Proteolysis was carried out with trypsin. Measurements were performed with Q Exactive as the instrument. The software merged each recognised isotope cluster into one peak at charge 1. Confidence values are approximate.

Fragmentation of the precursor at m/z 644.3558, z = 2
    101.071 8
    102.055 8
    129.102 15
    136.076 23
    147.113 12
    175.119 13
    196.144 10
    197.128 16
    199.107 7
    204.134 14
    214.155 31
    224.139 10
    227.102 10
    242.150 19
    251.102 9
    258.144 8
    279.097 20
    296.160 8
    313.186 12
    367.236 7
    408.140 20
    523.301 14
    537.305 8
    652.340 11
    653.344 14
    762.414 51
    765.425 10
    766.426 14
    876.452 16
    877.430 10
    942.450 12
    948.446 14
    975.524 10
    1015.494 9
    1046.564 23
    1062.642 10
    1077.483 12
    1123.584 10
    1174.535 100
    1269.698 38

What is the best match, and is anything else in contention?
QLAVNPQYVQK [firm, 99%]

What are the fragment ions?
a1	101.071
y1-H2O	129.102
imm(Y)	136.076
y1	147.113
a2	214.155
b2-H2O	224.139
b2	242.150
y2-NH3	258.144
b3-NH3	296.160
b3	313.186
y4	537.305
y6	762.414
y7	876.452
y8	975.524
y9	1046.564
b10-H2O	1123.584

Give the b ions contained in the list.
b2 and b3.

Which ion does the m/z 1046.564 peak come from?
At m/z 1046.564: y9, corresponding to the last 9 residues (AVNPQYVQK), charge 1+.